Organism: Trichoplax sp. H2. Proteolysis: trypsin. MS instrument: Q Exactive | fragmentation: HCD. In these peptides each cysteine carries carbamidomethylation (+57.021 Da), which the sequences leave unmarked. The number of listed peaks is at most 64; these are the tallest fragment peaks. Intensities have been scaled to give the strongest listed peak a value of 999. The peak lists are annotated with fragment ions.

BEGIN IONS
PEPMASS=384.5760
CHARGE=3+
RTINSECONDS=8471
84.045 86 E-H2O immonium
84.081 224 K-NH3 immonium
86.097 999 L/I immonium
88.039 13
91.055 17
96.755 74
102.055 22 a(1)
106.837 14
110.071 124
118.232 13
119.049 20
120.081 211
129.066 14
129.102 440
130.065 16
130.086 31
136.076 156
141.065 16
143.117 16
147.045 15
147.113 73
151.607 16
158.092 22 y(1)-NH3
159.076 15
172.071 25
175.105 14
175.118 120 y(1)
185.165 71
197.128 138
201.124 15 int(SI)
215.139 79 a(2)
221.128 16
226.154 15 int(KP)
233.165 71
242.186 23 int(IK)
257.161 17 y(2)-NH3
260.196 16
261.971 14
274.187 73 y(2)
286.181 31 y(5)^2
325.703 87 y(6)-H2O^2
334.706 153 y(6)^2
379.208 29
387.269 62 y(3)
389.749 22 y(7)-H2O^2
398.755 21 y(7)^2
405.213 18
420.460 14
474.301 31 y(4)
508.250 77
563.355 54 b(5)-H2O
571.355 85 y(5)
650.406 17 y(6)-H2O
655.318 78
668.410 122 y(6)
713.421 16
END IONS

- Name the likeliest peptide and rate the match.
  ELIKPPSIVR (high, 99%)

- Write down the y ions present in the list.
  y1, y2, y3, y4, y5, y6 and y7.

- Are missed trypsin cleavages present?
  Missed sites: 0.